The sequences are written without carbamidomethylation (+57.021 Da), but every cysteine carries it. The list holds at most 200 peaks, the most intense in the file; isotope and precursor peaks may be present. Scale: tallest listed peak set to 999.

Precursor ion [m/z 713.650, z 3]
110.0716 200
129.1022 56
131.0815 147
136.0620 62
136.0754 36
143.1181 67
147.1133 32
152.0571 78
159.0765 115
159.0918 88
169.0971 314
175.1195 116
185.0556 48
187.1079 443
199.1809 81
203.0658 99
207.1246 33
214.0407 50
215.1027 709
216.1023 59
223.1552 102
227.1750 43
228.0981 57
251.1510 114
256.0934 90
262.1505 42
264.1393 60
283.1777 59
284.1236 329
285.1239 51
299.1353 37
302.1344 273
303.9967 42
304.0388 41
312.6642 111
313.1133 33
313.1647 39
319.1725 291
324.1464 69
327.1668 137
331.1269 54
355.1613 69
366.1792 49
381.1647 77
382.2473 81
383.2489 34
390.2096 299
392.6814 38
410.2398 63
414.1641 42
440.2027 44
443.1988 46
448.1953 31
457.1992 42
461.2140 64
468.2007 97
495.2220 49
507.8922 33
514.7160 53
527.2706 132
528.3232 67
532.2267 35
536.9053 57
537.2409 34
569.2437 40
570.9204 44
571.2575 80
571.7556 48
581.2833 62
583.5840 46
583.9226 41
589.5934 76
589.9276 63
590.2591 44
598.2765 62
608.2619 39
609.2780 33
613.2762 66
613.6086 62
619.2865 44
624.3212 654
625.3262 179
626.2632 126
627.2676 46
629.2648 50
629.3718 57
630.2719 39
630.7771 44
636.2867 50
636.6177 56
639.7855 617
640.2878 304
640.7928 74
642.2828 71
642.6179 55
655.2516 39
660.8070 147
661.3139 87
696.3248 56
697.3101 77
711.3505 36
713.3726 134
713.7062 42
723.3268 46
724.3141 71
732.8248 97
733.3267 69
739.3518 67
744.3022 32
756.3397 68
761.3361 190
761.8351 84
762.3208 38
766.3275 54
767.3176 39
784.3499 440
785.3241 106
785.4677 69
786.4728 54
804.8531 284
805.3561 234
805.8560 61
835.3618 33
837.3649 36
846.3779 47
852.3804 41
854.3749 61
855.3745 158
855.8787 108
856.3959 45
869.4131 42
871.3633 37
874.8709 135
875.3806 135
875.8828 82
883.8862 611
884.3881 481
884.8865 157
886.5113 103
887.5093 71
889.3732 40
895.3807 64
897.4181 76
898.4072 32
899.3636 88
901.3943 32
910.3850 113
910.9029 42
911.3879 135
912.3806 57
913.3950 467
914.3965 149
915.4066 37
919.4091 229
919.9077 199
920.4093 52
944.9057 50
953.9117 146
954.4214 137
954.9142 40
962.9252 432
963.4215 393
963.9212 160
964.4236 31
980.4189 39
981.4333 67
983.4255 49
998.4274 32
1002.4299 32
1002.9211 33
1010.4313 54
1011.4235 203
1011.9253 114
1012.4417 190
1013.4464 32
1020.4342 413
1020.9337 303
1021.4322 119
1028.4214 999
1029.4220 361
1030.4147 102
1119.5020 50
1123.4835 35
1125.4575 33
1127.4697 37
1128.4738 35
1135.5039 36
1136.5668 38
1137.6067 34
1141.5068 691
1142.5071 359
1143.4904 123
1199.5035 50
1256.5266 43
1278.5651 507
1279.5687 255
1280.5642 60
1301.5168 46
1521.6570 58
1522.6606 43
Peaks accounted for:
ion	m/z
immonium H	110.07
internal-SA-CO	131.08
internal-SA	159.08
immonium W	159.09
y1	175.12
internal-DS-H2O	185.06
a2	187.11
internal-DS	203.07
b2	215.10
internal-HI-CO	223.16
internal-HI	251.15
y2	262.15
y5++	264.14
b3-H2O	284.12
b3-H2O M+1	285.12
b3	302.13
y6++	312.66
y6++ M+1	313.16
y3	319.17
internal-WH	324.15
internal-DSAG	331.13
b4-H2O	355.16
internal-HID	366.18
internal-GWH	381.16
y4	390.21
y7++	392.68
y8-H2O++	448.20
y8++	457.20
internal-SGWH	468.20
internal-HIDE	495.22
y9++	514.72
y5	527.27
y10++	571.26
y10++ M+1	571.76
y17+++	613.28
y17+++ M+1	613.61
y6	624.32
y6 M+1	625.33
y11-H2O++	630.78
y11++	639.79
y11++ M+1	640.29
y11++ M+2	640.79
y18+++	642.28
y18+++ M+1	642.62
y12-NH3++	724.31
y12++	732.82
y12++ M+1	733.33
y13++	761.34
y13++ M+1	761.84
y7	784.35
y14++	804.85
y14++ M+1	805.36
y14++ M+2	805.86
y15-H2O++	846.38
y15++	855.37
y15++ M+1	855.88
y16++	883.89
y16++ M+1	884.39
y16++ M+2	884.89
y8-H2O	895.38
y8	913.40
y8 M+1	914.40
y8 M+2	915.41
y17++	919.41
y17++ M+1	919.91
y17++ M+2	920.41
y18-H2O++	953.91
y18-H2O++ M+1	954.42
y18++	962.93
y18++ M+1	963.42
y18++ M+2	963.92
y18++ M+3	964.42
b10-H2O	980.42
b10	998.43
y19-H2O++	1011.42
y19-H2O++ M+1	1011.93
y19++	1020.43
y19++ M+1	1020.93
y19++ M+2	1021.43
y9	1028.42
y9 M+1	1029.42
y10	1141.51
y10 M+1	1142.51
y11	1278.57
y11 M+1	1279.57
y11 M+2	1280.56
y13	1521.66
y13 M+1	1522.66
ID: VDSAGTSGWHIDECPHAGSR
How sure: 99%
Runners-up: none close
Formula: C88H131N29O32S; Monoisotopic mass: 2137.9236 Da; Share of listed intensity explained: 71%; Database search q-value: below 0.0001; From protein: protein-tyrosine-phosphatase (HCBAA847_0976, A0AAI8MM96); Protein positions: 38-57; Neutral mass: 2137.928 Da

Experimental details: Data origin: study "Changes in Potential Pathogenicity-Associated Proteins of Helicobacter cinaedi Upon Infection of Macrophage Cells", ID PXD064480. Sampled organism(s): Helicobacter cinaedi CCUG 18818 = ATCC BAA-847. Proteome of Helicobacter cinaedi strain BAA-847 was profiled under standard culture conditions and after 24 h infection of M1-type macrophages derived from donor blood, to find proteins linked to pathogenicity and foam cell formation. Digest: trypsin. MS instrument: Q Exactive HF.